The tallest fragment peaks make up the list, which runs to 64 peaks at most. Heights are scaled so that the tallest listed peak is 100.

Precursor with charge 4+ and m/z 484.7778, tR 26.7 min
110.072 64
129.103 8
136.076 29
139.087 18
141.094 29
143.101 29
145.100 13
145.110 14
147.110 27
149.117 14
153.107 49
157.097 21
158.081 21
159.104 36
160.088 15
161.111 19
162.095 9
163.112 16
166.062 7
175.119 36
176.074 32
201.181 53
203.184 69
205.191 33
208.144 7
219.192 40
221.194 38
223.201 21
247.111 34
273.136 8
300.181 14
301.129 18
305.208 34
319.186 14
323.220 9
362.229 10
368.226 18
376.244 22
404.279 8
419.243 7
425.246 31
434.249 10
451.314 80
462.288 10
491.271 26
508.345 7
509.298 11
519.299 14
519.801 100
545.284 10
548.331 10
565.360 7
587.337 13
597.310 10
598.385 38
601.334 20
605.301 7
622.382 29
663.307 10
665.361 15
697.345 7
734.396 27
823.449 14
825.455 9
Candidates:
- [iTRAQ8plex]-ADK[iTRAQ8plex]DYHFK[iTRAQ8plex] [firm, 99%]
Modifications: an iTRAQ 8-plex tag on the N-terminus, an iTRAQ 8-plex tag on K3 and an iTRAQ 8-plex tag on K8
Elemental formula: C68[13C]21H138N21[15N]3O23
Theoretical neutral mass: 1935.0982 Da
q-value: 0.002
Precursor neutral mass: 1935.082 Da
Labelled peaks:
- immonium H, 110.07
- immonium Y, 136.08
- tag ion, 305.21
- y3++, 368.23
- b1, 376.24
- y1, 451.31
- b3++, 462.29
- b2, 491.27
- b4++, 519.80
- y2, 598.39
- b5++, 601.33
- b7-H2O++, 734.40

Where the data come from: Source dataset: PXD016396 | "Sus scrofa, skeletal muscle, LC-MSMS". The material is from Sus scrofa domesticus. Conditions of this sample: run type: fraction series; strain: Duroc x Landrace x Large White crossbred; material: longissimus dorsi skeletal muscle; multiplexed diets: control (1.31% lysine), lysine deficiency (0.83% lysine), lysine rescue, pooled reference; fraction: 10. The digestion used trypsin. The spectra come from Orbitrap Fusion, and fragmentation was by HCD.